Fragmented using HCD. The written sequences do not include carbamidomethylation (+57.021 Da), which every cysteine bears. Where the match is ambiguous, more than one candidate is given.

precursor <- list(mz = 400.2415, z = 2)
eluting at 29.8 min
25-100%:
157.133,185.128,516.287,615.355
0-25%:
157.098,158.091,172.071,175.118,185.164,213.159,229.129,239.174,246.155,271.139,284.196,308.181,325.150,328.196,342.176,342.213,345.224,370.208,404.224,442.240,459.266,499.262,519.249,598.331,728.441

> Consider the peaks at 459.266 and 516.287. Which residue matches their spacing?
Difference 57.021, in line with glycine (G) (residue mass 57.021).

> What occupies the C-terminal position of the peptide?
R (arginine).

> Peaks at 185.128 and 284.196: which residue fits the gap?
The distance between the peaks is 99.068, which fits the residue mass of valine (V), 99.068.

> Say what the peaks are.
y1 +R = 175.118 | y2 +A = 246.155 | y3 +V = 345.224 | y4 +N = 459.266 | y5 +G = 516.287 | y6 +V = 615.355 | y6++ = 308.181 | y7 +L = 728.441 | b2 +AL = 185.128 | b3 +V = 284.196 | y1-NH3 = 158.091 | y2-NH3 = 229.129 | y3-NH3 = 328.196 | y4-NH3 = 442.240 | y5-NH3 = 499.262 | y6-NH3 = 598.331 | a2 = 157.133 | internal VG = 157.098 | internal GN = 172.071 | internal LV-CO = 185.164 | internal LV = 213.159 | internal VGN = 271.139 | internal GNVA = 342.176 | internal VGNV = 370.208

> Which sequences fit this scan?
#1 ALVGNVAR: confident

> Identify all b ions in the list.
b2 and b3.

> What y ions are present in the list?
y1, y2, y3, y4, y5, y6 and y7.

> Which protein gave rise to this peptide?
Protocadherin alpha-C2 (PCDHAC2, Q9Y5I4), residues 56 to 63.

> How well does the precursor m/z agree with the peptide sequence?
From the calculated m/z, 400.2429, an error of -3.4 ppm follows.